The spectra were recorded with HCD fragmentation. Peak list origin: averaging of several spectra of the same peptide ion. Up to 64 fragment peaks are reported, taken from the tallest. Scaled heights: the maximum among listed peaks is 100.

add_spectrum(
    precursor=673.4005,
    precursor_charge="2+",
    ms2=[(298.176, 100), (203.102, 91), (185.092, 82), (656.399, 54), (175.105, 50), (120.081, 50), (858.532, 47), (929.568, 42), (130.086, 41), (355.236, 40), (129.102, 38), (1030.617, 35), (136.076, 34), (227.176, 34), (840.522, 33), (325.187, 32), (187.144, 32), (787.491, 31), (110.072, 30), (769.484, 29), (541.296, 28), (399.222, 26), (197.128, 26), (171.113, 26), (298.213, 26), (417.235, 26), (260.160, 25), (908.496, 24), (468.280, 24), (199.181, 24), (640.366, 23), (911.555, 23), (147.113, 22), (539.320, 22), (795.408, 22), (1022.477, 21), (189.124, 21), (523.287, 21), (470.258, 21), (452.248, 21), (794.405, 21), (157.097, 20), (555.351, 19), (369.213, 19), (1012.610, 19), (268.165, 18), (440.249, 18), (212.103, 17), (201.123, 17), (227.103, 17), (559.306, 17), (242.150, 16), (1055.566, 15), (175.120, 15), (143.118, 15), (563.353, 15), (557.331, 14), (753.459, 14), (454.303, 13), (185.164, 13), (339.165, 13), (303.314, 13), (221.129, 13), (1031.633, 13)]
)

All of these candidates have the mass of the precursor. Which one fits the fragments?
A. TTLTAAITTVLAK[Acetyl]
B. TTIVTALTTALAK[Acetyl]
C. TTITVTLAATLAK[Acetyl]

TTLTAAITTVLAK[Acetyl], choice A. b and y ions that find a matching peak: 9 for A, 4 for B and 6 for C.

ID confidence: very strong
Ions assigned:
immonium K(ac): 143.118
y1-H2O: 171.113
a2: 175.105
b2-H2O: 185.092
y1: 189.124
int. TV: 201.123
b2: 203.102
y2-H2O: 242.150
y2: 260.160
b3-H2O: 298.176
y3-H2O: 355.236
b4-H2O: 399.222
b4: 417.235
y4-H2O: 454.303
b5-H2O: 470.258
b6-H2O: 541.296
y5-H2O: 555.351
b6: 559.306
y11-H2O++: 563.353
y6-H2O: 656.399
y7-H2O: 769.484
y7: 787.491
y8-H2O: 840.522
y8: 858.532
y9-H2O: 911.555
y9: 929.568
y10-H2O: 1012.610
y10: 1030.617
y10 13C: 1031.633